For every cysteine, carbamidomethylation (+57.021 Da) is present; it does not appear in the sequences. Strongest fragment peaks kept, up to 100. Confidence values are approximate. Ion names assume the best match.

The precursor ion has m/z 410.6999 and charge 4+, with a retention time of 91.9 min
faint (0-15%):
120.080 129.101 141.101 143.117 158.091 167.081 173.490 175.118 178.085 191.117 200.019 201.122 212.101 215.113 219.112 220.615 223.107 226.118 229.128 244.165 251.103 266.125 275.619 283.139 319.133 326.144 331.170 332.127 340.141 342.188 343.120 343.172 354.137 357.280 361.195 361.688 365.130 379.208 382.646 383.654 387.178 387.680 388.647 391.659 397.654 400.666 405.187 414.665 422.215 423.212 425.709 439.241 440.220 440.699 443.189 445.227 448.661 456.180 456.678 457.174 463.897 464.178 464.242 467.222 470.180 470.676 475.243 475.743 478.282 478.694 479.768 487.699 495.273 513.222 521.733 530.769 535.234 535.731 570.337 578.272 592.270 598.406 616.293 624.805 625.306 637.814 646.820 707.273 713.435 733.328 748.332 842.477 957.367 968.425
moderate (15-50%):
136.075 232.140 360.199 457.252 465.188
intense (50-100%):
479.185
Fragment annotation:
175.118 → y1 +R
232.140 → y2 +G
360.199 → y3 +Q
457.252 → y4 +P
229.128 → y4++
570.337 → y5 +L
425.709 → y7++ +E[Cation:Ca]I
475.243 → y8++ +V
646.820 → y11++ +NTQ
251.103 → b2 +YS
957.367 → b8
158.091 → y1-NH3
215.113 → y2-NH3
342.188 → y3-H2O
343.172 → y3-NH3
439.241 → y4-H2O
440.220 → y4-NH3
220.615 → y4-NH3++
637.814 → y11-H2O++
223.107 → a2
283.139 → int. PQG
707.273 → int. PNTQVE[Cation:Ca]
136.075 → immonium Y
475.743 → y8++ isotope
Peptide: YSPNTQVEILPQGR, carrying a calcium ion in place of two protons (+37.947 Da) at an undetermined site, probability 90%
Protein: Macrophage-capping protein (Capg, P24452)

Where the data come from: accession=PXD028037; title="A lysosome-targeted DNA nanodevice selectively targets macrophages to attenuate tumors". Organism: Mus musculus. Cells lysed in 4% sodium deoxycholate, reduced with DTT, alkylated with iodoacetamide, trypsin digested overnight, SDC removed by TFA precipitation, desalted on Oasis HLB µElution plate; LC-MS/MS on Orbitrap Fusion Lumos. The peptides come from proteins digested with trypsin. Data were collected with HCD fragmentation on Orbitrap Fusion Lumos.